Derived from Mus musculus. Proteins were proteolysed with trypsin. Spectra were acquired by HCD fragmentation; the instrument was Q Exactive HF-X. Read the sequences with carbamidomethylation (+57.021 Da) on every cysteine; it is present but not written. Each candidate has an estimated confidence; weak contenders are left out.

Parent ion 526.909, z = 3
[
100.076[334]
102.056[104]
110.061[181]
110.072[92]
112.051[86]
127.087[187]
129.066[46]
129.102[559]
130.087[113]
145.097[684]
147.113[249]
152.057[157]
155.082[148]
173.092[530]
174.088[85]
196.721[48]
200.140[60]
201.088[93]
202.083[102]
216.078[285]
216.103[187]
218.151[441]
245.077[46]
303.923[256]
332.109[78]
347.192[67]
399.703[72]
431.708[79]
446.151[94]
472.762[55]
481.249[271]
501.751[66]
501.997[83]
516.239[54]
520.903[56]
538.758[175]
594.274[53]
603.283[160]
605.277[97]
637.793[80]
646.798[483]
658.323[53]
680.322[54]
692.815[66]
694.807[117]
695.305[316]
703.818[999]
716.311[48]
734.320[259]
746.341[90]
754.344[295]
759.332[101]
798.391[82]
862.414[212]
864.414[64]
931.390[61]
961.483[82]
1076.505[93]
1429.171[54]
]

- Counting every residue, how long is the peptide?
  The peptide has 14 residues.

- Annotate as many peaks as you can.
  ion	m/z
y1 +K	147.113
y2 +A	218.151
y3 +E	347.192
y5 +EE	605.277
y6 +E	734.320
y7 +K	862.414
y7++	431.708
y8 +V	961.483
y8++	481.249
y9 +D	1076.505
y9++	538.758
y10++ +E	603.283
y11++ +S	646.798
y12++ +N	703.818
y13++ +T	754.344
b2 +AT	173.092
y1-H2O	129.102
y1-NH3	130.087
y2-H2O	200.140
y6-H2O	716.311
y10-H2O++	594.274
y11-H2O++	637.793
y12-H2O++	694.807
y12-NH3++	695.305
b2-H2O	155.082
a2	145.097
p-H2O+++	520.903
NS-CO internal	174.088
EA internal	201.088
NS internal	202.083
ED internal	245.077
SED internal	332.109
NSED internal	446.151
Imm-E	102.056

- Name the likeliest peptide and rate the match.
  ATNSEDVKEEEEAK (confident, 99%)

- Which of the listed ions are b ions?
  b2.

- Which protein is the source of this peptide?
  1-phosphatidylinositol 4,5-bisphosphate phosphodiesterase beta-3 (Plcb3, P51432), residues 1016 to 1029.